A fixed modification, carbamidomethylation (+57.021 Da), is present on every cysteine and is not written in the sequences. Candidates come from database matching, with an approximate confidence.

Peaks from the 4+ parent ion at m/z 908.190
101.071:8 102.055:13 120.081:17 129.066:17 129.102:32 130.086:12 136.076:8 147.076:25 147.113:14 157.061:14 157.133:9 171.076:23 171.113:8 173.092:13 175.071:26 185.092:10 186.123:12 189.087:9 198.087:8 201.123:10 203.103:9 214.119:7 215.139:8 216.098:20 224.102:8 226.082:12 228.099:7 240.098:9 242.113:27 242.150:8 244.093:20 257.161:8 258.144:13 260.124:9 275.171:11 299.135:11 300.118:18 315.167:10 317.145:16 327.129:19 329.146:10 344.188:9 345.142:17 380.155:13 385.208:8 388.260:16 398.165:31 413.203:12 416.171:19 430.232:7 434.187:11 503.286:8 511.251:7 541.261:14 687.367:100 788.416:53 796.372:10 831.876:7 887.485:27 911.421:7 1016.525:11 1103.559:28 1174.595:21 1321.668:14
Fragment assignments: 101.071 [imm(Q)] | 102.055 [imm(E)] | 120.081 [imm(F)] | 129.102 [y(1)-H2O] | 130.086 [y(1)-NH3] | 147.076 [a(2)] | 147.113 [y(1)] | 157.061 [b(2)-H2O] | 171.076 [int(ST-H2O)] | 173.092 [int(TA)] | 175.071 [b(2)] | 185.092 [int(PS)] | 186.123 [int(NV-CO)] | 189.087 [int(ST)] | 198.087 [int(TN-H2O)] | 201.123 [int(VT)] | 203.103 [int(TT)] | 214.119 [int(NV)] | 215.139 [int(LT)] | 216.098 [int(TN)] | 242.113 [int(STA-H2O)] | 242.150 [int(LQ)] | 244.093 [b(3)-H2O] | 257.161 [y(2)-H2O] | 258.144 [y(2)-NH3] | 260.124 [int(STA)] | 275.171 [y(2)] | 299.135 [int(TTN-H2O)] | 300.118 [int(PSD)] | 315.167 [int(TNV)] | 317.145 [int(TTN)] | 344.188 [y(6)(2+)] | 345.142 [b(4)-H2O] | 385.208 [int(VTPS)] | 388.260 [y(3)] | 413.203 [int(PSDL)] | 430.232 [int(LTTN)] | 434.187 [b(5)] | 503.286 [y(4)] | 541.261 [int(PSDLQ)] | 687.367 [y(6)] | 788.416 [y(7)] | 887.485 [y(8)] | 1016.525 [y(9)] | 1103.559 [y(10)] | 1174.595 [y(11)] | 1321.668 [y(12)]
Candidates: {"SSSTALTTNVTEQTEKDGDKDVFASEVTPSDLQK selected as M+1": "90%"}
Modifications: none
Chemical formula: C151H246N40O63
Monoisotopic mass: 3627.7275 Da
Bond coverage: 13 of 33
Stretches of unproven order: S3-A5, L6-V22, P29-S30

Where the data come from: Sample source (organism): Homo sapiens. Experimental condition: material: peripheral blood mononuclear cells; treatment: inflammatory stimulation; extract: nuclear proteins; method: Q Exactive LC-MS/MS. The protein sample was treated with trypsin for digestion. Fragmentation technique: HCD.